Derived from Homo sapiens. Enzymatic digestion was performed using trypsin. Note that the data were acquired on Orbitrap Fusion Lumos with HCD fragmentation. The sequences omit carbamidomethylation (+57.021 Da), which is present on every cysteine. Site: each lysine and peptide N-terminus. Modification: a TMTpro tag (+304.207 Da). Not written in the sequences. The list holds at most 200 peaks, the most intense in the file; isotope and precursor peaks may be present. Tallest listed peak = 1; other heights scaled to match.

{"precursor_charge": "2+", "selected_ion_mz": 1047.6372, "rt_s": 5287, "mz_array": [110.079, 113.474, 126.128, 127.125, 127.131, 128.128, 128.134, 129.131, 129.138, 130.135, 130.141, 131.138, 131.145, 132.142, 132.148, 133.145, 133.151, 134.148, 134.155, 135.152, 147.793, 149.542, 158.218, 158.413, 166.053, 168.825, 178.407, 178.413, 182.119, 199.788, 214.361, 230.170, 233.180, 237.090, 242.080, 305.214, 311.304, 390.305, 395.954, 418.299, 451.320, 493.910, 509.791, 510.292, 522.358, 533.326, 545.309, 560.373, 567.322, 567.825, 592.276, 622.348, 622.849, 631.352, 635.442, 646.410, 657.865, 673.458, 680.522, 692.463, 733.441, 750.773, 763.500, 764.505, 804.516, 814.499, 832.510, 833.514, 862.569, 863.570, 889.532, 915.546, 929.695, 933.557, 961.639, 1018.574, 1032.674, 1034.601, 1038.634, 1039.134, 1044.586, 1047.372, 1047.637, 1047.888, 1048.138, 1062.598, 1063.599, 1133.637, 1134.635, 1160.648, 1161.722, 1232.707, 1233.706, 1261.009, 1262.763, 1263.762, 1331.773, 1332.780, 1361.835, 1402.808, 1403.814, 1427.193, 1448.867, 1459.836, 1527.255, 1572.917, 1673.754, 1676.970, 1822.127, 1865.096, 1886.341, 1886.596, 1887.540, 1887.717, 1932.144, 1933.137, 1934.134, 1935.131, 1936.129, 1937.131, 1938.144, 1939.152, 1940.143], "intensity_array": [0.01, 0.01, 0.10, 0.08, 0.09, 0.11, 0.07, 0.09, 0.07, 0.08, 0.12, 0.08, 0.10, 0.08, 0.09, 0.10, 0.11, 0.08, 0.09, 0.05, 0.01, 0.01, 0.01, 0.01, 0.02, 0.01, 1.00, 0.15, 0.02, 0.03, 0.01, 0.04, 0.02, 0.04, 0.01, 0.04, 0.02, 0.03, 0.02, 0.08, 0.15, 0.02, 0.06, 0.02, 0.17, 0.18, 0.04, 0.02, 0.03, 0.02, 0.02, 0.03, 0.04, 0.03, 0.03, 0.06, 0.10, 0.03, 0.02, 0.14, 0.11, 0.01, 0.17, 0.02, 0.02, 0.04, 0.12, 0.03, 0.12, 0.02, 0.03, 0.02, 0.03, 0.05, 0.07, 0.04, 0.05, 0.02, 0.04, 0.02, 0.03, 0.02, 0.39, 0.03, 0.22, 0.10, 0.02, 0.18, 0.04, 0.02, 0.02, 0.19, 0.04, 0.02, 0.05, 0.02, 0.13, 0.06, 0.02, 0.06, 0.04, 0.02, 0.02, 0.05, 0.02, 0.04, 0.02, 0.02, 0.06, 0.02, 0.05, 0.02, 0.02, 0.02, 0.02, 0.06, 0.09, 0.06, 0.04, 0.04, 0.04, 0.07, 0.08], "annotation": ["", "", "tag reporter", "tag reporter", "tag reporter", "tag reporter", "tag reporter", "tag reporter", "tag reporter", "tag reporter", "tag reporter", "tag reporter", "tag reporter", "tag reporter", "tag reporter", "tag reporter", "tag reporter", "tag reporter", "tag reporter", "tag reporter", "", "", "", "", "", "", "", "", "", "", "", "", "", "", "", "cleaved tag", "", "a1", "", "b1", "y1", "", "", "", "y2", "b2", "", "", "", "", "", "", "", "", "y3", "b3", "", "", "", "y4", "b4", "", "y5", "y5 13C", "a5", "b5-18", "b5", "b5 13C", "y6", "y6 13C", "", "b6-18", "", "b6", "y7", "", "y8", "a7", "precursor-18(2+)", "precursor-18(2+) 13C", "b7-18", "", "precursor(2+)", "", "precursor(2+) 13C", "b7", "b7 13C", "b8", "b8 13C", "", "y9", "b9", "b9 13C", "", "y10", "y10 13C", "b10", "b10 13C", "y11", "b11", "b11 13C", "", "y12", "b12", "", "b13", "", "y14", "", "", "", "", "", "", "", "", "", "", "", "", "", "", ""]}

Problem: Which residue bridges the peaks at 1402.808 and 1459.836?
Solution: Here the gap is 57.028, a match for glycine (G) with its residue mass of 57.021.

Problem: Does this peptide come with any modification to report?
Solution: Modifications to report: none.

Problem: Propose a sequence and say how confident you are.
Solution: {"LDLSVTEAVVAGIAK": "99%"}

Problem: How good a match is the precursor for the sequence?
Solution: By calculation the m/z is 1047.6369, which means an error of +0.3 ppm.

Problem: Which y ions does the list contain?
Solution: y1, y2, y3, y4, y5, y6, y7, y8, y9, y10, y11, y12 and y14.

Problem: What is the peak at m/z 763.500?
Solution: Ion y5 is the peak at m/z 763.500: the last 5 residues (AGIAK), charge 1+.